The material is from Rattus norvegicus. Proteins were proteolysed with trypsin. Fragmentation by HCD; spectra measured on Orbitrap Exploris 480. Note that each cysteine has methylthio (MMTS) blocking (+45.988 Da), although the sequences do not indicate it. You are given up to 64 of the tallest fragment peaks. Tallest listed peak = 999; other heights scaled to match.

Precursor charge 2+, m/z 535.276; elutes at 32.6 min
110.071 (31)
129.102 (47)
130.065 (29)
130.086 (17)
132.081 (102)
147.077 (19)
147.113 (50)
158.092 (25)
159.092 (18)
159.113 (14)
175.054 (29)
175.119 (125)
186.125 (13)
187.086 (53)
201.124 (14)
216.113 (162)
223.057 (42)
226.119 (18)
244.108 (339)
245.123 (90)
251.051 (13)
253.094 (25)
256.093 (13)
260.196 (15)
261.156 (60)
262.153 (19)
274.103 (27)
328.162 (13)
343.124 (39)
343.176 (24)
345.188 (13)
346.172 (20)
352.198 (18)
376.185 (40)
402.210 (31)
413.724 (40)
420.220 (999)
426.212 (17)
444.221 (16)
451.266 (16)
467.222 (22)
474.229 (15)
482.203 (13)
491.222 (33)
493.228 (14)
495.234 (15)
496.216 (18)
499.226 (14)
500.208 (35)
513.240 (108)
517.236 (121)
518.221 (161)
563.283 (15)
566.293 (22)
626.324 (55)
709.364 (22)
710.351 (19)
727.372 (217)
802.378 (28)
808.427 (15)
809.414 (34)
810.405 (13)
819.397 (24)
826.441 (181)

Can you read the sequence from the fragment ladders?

Precursor record: m/z 535.276 | charge 2+ | neutral mass 1068.537 Da.

Series: y; read from: C-terminus; start: water plus a proton (19.018):
y1 147.113: +128.095 = K
y2 261.156: +114.043 = N
y3 376.185: +115.029 = D
y4 513.240: +137.055 = H
y5 626.324: +113.084 = L/I
y6 727.372: +101.048 = T
y7 826.441: +99.069 = V
Last y ion to whole peptide (MH+): 243.10 = possibly D + K, or D + Q, or E + N, or G + W

b ladder from the N-terminus, baseline proton = 1.007:
b2 244.108: +243.101 = possibly D + Q, or E + N, or G + W
b3 343.176: +99.068 = V
b4 444.221: +101.045 = T

Partial sequence: [243.101]VTLHDNK. Any L could be I.

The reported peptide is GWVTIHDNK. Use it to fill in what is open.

243.101 Da is GW, whose residues add up to 243.101.
Calculated mass 1068.535 Da; observed 1068.537 Da.

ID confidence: almost certain
Interpreted peaks: b2 244.108, y6 727.372, y7 826.441, a2 216.113, y4 513.240, y2 261.156, y5 626.324, y1 147.113, y1-H2O 129.102, y7²⁺ 413.724, y3 376.185, y7-NH3 809.414, imm H 110.071, b3 343.176, internal-TIHD 467.222, y6-H2O 709.364, y6-NH3 710.351, internal-TIH 352.198, imm W 159.092, y4-NH3 496.216, b4-H2O 426.212, y1-NH3 130.086, internal-VTIH 451.266, b4 444.221, y4-H2O 495.234, y7-H2O 808.427